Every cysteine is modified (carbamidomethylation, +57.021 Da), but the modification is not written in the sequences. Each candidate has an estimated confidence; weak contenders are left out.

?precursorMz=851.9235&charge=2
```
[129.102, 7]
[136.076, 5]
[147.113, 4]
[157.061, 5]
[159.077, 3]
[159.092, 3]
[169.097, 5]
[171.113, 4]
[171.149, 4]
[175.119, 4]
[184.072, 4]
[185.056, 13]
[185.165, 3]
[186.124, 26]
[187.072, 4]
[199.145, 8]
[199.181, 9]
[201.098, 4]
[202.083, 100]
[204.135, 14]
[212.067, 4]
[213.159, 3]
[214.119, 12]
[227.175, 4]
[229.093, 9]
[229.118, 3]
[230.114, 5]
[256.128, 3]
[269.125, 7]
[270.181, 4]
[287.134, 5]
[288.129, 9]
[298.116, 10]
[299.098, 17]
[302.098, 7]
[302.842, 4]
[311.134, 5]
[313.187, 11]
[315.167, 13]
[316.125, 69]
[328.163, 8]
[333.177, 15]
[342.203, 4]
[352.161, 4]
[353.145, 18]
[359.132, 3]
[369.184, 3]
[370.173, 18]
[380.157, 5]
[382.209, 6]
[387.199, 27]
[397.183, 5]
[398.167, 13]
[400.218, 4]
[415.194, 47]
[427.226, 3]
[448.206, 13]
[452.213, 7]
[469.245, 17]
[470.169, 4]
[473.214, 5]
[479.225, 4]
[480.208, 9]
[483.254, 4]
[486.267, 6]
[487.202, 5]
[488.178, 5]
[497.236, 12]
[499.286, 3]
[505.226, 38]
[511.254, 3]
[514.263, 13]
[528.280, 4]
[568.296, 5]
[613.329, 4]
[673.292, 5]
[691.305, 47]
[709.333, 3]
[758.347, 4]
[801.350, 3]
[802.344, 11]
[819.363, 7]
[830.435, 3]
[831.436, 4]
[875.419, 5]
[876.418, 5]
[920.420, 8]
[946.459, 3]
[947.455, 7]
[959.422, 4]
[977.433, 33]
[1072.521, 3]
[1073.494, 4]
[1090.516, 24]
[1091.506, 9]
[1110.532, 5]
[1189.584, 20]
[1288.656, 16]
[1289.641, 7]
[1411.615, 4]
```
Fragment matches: 147.113 -> y1 +K; 204.135 -> y2 +G; 333.177 -> y3 +E; 448.206 -> y4 +D; 505.226 -> y5 +G; 691.305 -> y6 +W; 819.363 -> y7 +Q; 920.420 -> y8 +T; 977.433 -> y9 +G; 1090.516 -> y10 +L; 1189.584 -> y11 +V; 1288.656 -> y12 +V; 202.083 -> b2 +SN; 316.125 -> b3 +N; 415.194 -> b4 +V; 514.263 -> b5 +V; 613.329 -> b6 +V; 129.102 -> y1-H2O; 186.124 -> y2-H2O; 315.167 -> y3-H2O; 673.292 -> y6-H2O; 801.350 -> y7-H2O; 802.344 -> y7-NH3; 959.422 -> y9-H2O; 1073.494 -> y10-NH3; 184.072 -> b2-H2O; 185.056 -> b2-NH3; 298.116 -> b3-H2O; 299.098 -> b3-NH3; 397.183 -> b4-H2O; 398.167 -> b4-NH3; 497.236 -> b5-NH3; 288.129 -> a3; 387.199 -> a4; 486.267 -> a5; 159.077 -> internal-GT; 171.113 -> internal-LG; 171.149 -> internal-VV-CO; 185.165 -> internal-VL-CO; 187.072 -> internal-EG; 199.145 -> internal-VV; 201.098 -> internal-NN-CO; 213.159 -> internal-VL; 214.119 -> internal-NV; 229.093 -> internal-NN; 230.114 -> internal-TQ; 269.125 -> internal-GTQ-H2O; 270.181 -> internal-VLG; 287.134 -> internal-GTQ; 302.098 -> internal-GDE; 313.187 -> internal-NVV; 328.163 -> internal-NNV; 359.132 -> internal-WGD; 400.218 -> internal-LGTQ; 473.214 -> internal-GTQW; 488.178 -> internal-WGDE; 159.092 -> W immonium
Top candidate: SNNVVVLGTQWGDEGK
Estimated probability: 0.99
PTMs: none | Chemical formula: C73H115N21O26 | Calculated monoisotopic mass: 1701.8322 Da | Mass error: +0.1 ppm | Share of listed intensity explained: 76% | Cleavages seen: 14 of 15 | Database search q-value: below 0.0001 | Protein match: Adenylosuccinate synthetase (purA, B4F271) | Species: Proteus mirabilis

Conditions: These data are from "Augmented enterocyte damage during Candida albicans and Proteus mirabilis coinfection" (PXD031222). The study covers Candida albicans and Proteus mirabilis HI4320. Pellets were bead-beaten in SDS lysis buffer; supernatants were concentrated on C4 SPE. Proteins were reduced, alkylated, acetone-precipitated and digested with trypsin/LysC. Nano-LC on a 50 cm C18 column, positive ESI, Q Exactive HF data-dependent Top15 HCD, label-free. Proteolysis was carried out with trypsin. Acquisition instrument: Q Exactive HF.